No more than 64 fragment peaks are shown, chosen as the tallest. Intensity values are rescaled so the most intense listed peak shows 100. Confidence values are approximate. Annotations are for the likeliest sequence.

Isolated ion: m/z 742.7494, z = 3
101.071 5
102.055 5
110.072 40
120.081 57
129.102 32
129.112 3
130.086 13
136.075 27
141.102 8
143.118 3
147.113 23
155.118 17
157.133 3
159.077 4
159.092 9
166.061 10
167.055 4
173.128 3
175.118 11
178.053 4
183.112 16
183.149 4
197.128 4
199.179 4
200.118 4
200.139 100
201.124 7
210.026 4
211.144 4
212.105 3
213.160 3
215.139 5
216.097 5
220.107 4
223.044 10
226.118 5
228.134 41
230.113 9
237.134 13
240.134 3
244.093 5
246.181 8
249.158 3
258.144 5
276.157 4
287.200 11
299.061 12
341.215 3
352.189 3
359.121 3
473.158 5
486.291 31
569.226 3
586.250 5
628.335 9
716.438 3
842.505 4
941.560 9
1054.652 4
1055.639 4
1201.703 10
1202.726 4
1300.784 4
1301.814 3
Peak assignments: immonium E 102.055, immonium F 120.081, y1-H2O 129.102, y1-NH3 130.086, y1 147.113, PL-CO internal 183.149, VP internal 197.128, a2 200.139, PL internal 211.144, IV internal 213.160, NE-CO internal 216.097, b2 228.134, NE internal 244.093, y2-H2O 258.144, y2 276.157, b3 341.215, END internal 359.121, NEND internal 473.158, y4 486.291, y7 842.505, y8 941.560, y9 1054.652, y10 1201.703, y11 1300.784
Candidates:
  NILNENDIVFIVEKVPLEK (prob. 0.99)
Formula: C102H168N24O31
Precursor mass error: -2.0 ppm
Bond coverage: 10 of 18
Organism: Homo sapiens
Neutral mass: 2225.226 Da
Order taken from the database: N1-I2, N4-I8, E13-V15, P16-L17

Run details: This sample is of Homo sapiens origin. Recorded for this sample: material: colon tissue; method: LC-MS/MS, Q Exactive HF. Protein digestion was performed with trypsin. Fragmentation type: HCD.